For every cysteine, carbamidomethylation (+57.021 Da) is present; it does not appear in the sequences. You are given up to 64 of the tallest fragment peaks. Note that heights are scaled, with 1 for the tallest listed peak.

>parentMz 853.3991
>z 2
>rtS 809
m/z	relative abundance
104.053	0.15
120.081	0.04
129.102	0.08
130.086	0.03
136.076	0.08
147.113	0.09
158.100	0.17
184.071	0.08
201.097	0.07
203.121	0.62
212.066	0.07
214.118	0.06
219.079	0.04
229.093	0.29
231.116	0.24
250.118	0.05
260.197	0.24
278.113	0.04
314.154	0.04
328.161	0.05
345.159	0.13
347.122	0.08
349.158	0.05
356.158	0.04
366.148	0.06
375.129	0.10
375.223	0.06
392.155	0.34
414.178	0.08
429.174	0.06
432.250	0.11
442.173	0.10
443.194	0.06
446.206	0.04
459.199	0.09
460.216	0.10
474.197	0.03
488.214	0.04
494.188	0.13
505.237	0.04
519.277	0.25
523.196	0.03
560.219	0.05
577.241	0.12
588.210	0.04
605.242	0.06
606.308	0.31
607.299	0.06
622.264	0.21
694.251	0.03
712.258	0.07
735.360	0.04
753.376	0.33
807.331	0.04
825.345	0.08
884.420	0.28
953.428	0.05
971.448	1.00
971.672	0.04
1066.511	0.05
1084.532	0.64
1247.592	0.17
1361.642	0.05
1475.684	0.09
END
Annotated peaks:
147.113	y1 +K
260.197	y2 +L
375.223	y3 +D
432.250	y4 +G
519.277	y5 +S
606.308	y6 +S
753.376	y7 +F
884.420	y8 +M
971.448	y9 +S
1084.532	y10 +I
1247.592	y11 +Y
1361.642	y12 +N
1475.684	y13 +N
231.116	b2 +MV
345.159	b3 +N
459.199	b4 +N
622.264	b5 +Y
953.428	b8 +ISM
129.102	y1-H2O
130.086	y1-NH3
1066.511	y10-H2O
442.173	b4-NH3
605.242	b5-NH3
203.121	a2
201.097	int NN-CO
214.118	int VN
219.079	int SM
229.093	int NN
250.118	int NY-CO
278.113	int NY
328.161	int VNN
347.122	int SSGD
366.148	int SMF
392.155	int NNY
505.237	int NNYI
104.053	Imm-M
120.081	Imm-F
136.076	Imm-Y
Hits:
#1 MVNNYISMFSSGDLK (near certain)
Modifications: none
Molecular formula: C74H116N18O24S2
Calculated monoisotopic mass: 1704.7851 Da
Matched intensity: 80%
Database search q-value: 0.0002
Observed mass: 1704.784 Da
Residues whose order the peaks leave open: M1-V2

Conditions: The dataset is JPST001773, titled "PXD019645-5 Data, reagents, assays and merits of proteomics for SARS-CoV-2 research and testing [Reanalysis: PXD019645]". Digestion was done with trypsin. The experiment used Orbitrap Fusion Lumos as its mass spectrometer.